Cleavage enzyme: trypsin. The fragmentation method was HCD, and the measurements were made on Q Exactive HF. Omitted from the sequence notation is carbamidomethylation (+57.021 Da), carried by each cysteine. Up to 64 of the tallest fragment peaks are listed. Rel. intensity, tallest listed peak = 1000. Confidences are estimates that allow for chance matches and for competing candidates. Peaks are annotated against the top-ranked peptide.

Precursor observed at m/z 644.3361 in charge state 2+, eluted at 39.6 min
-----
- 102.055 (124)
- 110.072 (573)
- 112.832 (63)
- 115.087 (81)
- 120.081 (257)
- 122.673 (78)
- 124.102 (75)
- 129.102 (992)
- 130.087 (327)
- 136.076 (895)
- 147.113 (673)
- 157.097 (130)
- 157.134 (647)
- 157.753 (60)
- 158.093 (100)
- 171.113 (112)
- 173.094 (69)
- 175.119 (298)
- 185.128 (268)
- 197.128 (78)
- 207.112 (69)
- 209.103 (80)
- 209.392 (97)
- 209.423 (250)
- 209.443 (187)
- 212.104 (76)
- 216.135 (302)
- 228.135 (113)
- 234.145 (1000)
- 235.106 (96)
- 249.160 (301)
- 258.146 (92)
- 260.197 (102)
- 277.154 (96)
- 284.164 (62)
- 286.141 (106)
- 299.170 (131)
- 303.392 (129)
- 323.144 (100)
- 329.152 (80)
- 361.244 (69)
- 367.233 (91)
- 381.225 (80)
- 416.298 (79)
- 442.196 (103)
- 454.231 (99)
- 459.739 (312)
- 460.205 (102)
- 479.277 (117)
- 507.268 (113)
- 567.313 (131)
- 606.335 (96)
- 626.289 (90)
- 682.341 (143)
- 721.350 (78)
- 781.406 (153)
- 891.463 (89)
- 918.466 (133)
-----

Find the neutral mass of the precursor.
From (m/z − 1.00728) × 2 we get 1286.658 Da.

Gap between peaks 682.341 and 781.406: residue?
gap=99.065; residue=valine (V); residue mass=99.068

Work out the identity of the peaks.
147.113: y1 +K | 234.145: y2 +S | 454.231: y4 +GY | 567.313: y5 +L | 682.341: y6 +D | 781.406: y7 +V | 918.466: y8 +H | 459.739: y8(2+) | 185.128: b2 +AL | 299.170: b3 +N | 507.268: b5 +AH | 606.335: b6 +V | 721.350: b7 +D | 891.463: b9 +LG | 129.102: y1-18 | 130.087: y1-17 | 216.135: y2-18 | 157.134: a2 | 171.113: LG internal | 209.103: AH internal | 228.135: LN internal | 286.141: DLG internal | 323.144: NAH internal | 110.072: H immonium | 136.076: Y immonium

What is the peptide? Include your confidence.
ALNAHVDLGYSK [very high, 99%]

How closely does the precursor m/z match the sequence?
With a calculated m/z of 644.3382, the error comes to -3.3 ppm.